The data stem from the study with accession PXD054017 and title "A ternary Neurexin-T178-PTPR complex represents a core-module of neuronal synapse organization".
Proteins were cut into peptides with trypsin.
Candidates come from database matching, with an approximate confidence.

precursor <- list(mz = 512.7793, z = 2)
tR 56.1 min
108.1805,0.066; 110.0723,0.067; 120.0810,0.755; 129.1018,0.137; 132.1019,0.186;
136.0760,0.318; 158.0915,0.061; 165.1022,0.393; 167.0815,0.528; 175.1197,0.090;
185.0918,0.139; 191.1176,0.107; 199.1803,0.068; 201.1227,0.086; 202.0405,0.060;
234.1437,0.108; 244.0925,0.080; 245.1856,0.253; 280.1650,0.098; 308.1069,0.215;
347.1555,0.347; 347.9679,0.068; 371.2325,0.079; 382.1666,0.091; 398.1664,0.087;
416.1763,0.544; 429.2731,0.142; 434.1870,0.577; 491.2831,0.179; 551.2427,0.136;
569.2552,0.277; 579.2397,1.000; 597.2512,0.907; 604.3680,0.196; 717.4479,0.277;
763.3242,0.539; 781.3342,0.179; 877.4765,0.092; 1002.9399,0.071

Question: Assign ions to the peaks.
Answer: 120.0810 imm(F); 129.1018 y1-18; 234.1437 y2; 308.1069 b2; 491.2831 y5; 604.3680 y6; 717.4479 y7; 877.4765 y8

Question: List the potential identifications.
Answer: {"FC(+57.02)LIGSLSK": 0.99}

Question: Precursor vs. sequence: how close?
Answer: Calculated m/z 512.7784 implies an error of +1.7 ppm.